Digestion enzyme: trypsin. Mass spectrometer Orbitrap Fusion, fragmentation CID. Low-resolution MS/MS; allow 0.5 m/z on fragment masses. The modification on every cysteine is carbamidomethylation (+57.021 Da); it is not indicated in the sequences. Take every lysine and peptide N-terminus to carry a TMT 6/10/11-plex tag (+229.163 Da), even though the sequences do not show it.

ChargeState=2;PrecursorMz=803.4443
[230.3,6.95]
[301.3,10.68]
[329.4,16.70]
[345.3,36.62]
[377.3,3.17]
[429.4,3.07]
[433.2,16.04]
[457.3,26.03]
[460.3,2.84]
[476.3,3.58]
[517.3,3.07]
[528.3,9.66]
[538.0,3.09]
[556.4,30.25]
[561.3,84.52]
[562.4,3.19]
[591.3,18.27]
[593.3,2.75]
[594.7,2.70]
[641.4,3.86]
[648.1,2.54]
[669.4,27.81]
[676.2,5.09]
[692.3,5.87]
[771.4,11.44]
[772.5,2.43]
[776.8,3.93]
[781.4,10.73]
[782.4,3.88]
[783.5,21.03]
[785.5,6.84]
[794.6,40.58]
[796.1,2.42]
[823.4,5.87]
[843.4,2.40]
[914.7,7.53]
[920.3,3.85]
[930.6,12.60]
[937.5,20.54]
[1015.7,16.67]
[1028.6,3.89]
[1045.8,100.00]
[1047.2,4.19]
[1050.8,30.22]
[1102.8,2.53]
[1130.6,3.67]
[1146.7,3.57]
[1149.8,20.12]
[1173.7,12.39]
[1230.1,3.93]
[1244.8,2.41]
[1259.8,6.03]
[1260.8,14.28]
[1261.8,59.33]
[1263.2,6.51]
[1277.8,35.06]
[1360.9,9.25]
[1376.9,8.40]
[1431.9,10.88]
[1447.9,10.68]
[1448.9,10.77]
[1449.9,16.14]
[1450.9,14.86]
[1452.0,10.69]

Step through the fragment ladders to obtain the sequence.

The neutral mass is 1604.874 Da for the 2+ precursor at m/z 803.4443.

The y series is read from the C-terminus and starts from water plus a proton (19.018):
y(n) 345.3: +326.3 = tentatively Y + Y
y(n) 460.3: +115.0 = D
y(n) 561.3: +101.0 = T
y(n) 676.2: +114.9 = D
y(n) 823.4: +147.2 = F
y(n) 937.5: +114.1 = N
y(n) 1050.8: +113.3 = L/I
y(n) 1149.8: +99.0 = V
y(n) 1277.8: +128.0 = Q
From the final y ion to the whole peptide (MH+): 328.1 = V with the terminal +229.16

b ladder (N-terminus first), start = proton (1.007):
b1 329.4: +328.4 = V with the terminal +229.16
b2 457.3: +127.9 = Q
b3 556.4: +99.1 = V
b4 669.4: +113.0 = L/I
b5 783.5: +114.1 = N
b6 930.6: +147.1 = F
b7 1045.8: +115.2 = D
b8 1146.7: +100.9 = T
b9 1261.8: +115.1 = D
b10 1360.9: +99.1 = V
b11 1431.9: +71.0 = A
MH+ less water exceeds the last b ion by 156.0, corresponding to R

Match = VQVINFDTDVAR, mass (calc.) = 1604.873 Da. The masses do not tell L from I, so that choice is not read from the ladders.

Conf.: confident, 99%
Identified fragments:
  345.3 y3
  460.3 y4
  561.3 y5
  676.2 y6
  823.4 y7
  937.5 y8
  1050.8 y9
  1149.8 y10
  1277.8 y11
  329.4 b1
  457.3 b2
  556.4 b3
  669.4 b4
  783.5 b5
  930.6 b6
  1045.8 b7
  1146.7 b8
  1261.8 b9
  1360.9 b10
  1431.9 b11
  1259.8 y11-H2O
  1260.8 y11-NH3
  1028.6 b7-NH3
  1244.8 b9-NH3
  301.3 a1
  429.4 a2
  528.3 a3
  794.6 prec-H2O²⁺
  562.4 y5+i